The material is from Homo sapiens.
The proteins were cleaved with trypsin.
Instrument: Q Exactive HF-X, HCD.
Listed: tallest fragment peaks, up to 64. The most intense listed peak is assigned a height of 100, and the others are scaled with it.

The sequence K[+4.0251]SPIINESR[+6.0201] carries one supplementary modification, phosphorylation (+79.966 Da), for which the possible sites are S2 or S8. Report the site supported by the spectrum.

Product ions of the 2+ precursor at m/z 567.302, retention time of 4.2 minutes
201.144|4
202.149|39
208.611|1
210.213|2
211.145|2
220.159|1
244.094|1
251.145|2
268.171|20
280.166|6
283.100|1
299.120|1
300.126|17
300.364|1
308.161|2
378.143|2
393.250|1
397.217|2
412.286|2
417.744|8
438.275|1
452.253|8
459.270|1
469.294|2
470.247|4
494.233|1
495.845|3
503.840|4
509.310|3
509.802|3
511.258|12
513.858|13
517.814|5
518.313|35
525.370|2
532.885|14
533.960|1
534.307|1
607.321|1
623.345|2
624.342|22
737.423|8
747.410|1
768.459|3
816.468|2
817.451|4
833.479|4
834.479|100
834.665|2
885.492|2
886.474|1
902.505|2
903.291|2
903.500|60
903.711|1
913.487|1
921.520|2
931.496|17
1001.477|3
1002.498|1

It sits on S2: K[+4.0251]S[+79.9663]PIINESR[+6.0201]. What is seen for y2 at 268.171, y5 at 624.342 and y7 at 834.479 fits S2 and does not fit S8.

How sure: confident
Fragment assignments: y2 = 268.171; y3 = 397.217; y4 = 511.258; y5 = 624.342; y6 = 737.423; y7 = 834.479; y7²⁺ = 417.744; y8 = 1001.477; b2 = 300.126; b5 = 623.345; y2-NH3 = 251.145; y4-NH3 = 494.233; y7-H2O = 816.468; y7-NH3 = 817.451; y8-H3PO4 = 903.500; y8-H3PO4²⁺ = 452.253; b2-H3PO4 = 202.149; b2-NH3 = 283.100; b4-H3PO4 = 412.286; b5-H3PO4 = 525.370; b7-H3PO4 = 768.459; parent-H3PO4²⁺ = 518.313; int PI = 211.145; int NE = 244.094; int S[+79.9663]PI = 378.143; int PIIN = 438.275